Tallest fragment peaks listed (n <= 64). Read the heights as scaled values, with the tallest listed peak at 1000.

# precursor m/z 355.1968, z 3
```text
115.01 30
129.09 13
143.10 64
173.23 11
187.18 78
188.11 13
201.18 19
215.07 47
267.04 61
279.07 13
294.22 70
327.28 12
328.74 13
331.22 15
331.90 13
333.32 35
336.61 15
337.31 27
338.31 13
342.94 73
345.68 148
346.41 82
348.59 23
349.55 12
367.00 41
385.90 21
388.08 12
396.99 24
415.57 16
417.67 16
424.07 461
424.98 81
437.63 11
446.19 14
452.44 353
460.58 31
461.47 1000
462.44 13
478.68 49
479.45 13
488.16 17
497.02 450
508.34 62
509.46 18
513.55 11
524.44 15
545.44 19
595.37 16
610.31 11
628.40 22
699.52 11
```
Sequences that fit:
- AAEQLKEFK - highly likely
Molecular formula: C48H78N12O15
Calculated mass: 1062.5710 Da
Precursor mass error: -2.2 ppm
Explained intensity: 54%
Bonds covered: 4 of 8
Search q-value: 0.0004
From protein: Catalase (CGI_10003355, K1PNZ5)
Neutral mass: 1062.569 Da
Stretches of unproven order: Q4-E7, F8-K9
Assigned peaks:
461.47	y7++
497.02	y8++
452.44	y7-H2O++
294.22	y2+
143.10	b2+
115.01	a2+
396.99	y6++
385.90	b7++

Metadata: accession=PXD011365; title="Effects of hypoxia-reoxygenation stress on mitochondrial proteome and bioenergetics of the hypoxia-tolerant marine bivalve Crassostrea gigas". In terms of species, the sample is from Magallana gigas. Recorded for this sample: material: gill mitochondria. Proteins were digested with trypsin. Ions fragmented via CID. MS2 resolution: low (0.5 m/z tolerance).